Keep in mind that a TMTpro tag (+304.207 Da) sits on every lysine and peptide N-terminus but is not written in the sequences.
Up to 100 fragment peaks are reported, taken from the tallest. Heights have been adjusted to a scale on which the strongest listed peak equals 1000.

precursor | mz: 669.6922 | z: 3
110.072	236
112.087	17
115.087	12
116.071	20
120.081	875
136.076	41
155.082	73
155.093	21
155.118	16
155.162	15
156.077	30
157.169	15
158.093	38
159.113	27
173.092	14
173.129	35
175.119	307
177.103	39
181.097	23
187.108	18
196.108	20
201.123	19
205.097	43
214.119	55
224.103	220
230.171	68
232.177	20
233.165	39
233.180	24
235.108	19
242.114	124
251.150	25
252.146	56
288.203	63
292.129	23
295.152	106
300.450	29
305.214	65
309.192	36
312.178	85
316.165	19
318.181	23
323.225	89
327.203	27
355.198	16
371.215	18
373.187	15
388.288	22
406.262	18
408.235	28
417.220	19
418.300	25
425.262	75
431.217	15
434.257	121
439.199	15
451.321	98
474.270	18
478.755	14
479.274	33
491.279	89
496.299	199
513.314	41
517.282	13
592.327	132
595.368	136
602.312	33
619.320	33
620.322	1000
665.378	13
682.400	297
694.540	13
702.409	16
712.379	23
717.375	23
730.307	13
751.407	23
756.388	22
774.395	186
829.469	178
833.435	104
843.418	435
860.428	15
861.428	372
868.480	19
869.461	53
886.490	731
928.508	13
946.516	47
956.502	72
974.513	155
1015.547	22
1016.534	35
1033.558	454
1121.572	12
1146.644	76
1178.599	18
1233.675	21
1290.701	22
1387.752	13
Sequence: EGEPGSLFGFSVALHR, probability 99%
Molecular formula: C85[13C]7H140N22[15N]2O26 | Calculated mass: 2006.0546 Da | Precursor error: +0.1 ppm | Bond coverage: 15 of 15 | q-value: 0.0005 | Measured neutral mass: 2006.055 Da
Fragment annotation: 620.322 [b3] | 120.081 [F immonium] | 886.490 [y8] | 1033.558 [y9] | 843.418 [b6-H2O] | 861.428 [b6] | 175.119 [y1] | 682.400 [y6] | 110.072 [H immonium] | 224.103 [int PGS-H2O] | 496.299 [y4] | 774.395 [b5] | 829.469 [y7] | 974.513 [b7] | 595.368 [y5] | 592.327 [a3] | 242.114 [int PGS] | 434.257 [b1] | 295.152 [y2-NH3] | 833.435 [a6] | 491.279 [b2] | 312.178 [y2] | 1146.644 [y10] | 425.262 [y3] | 155.082 [int PG] | 956.502 [b7-H2O] | 305.214 [tag ion] | 869.461 [y8-NH3] | 946.516 [a7] | 205.097 [int FG] | 177.103 [int FG-CO] | 158.093 [y1-NH3] | 173.129 [int SL-CO] | 1016.534 [y9-NH3] | 479.274 [y4-NH3] | 602.312 [b3-H2O] | 408.235 [y3-NH3] | 159.113 [int SV-CO] | 251.150 [int LH] | 292.129 [int GFS] | 318.181 [int LFG] | 717.375 [b4] | 756.388 [b5-H2O] | 1290.701 [y12] | 1015.547 [y9-H2O] | 1233.675 [y11] | 868.480 [y8-H2O] | 235.108 [int FS] | 201.123 [int SL] | 1178.599 [b9] | 406.262 [a1] | 187.108 [int SV] | 112.087 [R-NH3 immonium] | 355.198 [int PGSL] | 439.199 [int FGFS] | 1387.752 [y13] | 517.282 [y9 2+] | 665.378 [y6-NH3] | 1121.572 [b8]

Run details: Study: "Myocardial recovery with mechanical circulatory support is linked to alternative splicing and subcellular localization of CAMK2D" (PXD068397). Taxonomy: Homo sapiens. Enzyme used for proteolysis: trypsin. MS instrument: Q Exactive HF-X. These are deconvoluted peaks, so an ion of higher charge, the precursor included, can appear at its 1+ m/z.